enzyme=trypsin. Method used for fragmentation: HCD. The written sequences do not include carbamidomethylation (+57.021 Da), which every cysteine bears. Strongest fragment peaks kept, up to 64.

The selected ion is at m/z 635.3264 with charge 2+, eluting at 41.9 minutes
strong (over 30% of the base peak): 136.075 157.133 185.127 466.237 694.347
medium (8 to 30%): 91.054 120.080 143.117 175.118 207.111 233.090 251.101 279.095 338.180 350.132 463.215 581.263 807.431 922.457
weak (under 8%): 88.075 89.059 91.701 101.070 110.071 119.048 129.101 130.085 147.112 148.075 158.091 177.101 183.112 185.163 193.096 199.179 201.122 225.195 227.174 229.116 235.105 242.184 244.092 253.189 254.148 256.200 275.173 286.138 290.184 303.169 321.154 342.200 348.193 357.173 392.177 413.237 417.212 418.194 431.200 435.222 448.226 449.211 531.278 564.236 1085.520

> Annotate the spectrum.
175.118 (y1), 338.180 (y2), 466.237 (y3), 581.263 (y4), 694.347 (y5), 807.431 (y6), 922.457 (y7), 1085.520 (y8), 185.127 (b2), 348.193 (b3), 463.215 (b4), 158.091 (y1-NH3), 321.154 (y2-NH3), 448.226 (y3-H2O), 449.211 (y3-NH3), 564.236 (y4-NH3), 157.133 (a2), 435.222 (a4), 199.179 (internal IL-CO), 201.122 (internal DI-CO), 207.111 (internal AY-CO), 227.174 (internal IL), 229.116 (internal DI), 235.105 (internal AY), 244.092 (internal DQ), 251.101 (internal YD-CO), 279.095 (internal YD), 342.200 (internal DIL), 350.132 (internal AYD), 357.173 (internal LDQ), 392.177 (internal YDI), 101.070 (Q immonium), 136.075 (Y immonium)

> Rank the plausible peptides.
{"LAYDILDQYR": 0.99}

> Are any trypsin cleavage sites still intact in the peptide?
Count: 0.

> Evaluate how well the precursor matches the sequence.
m/z calculated: 635.3273. Resulting error: -1.5 ppm.

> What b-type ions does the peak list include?
b2, b3 and b4.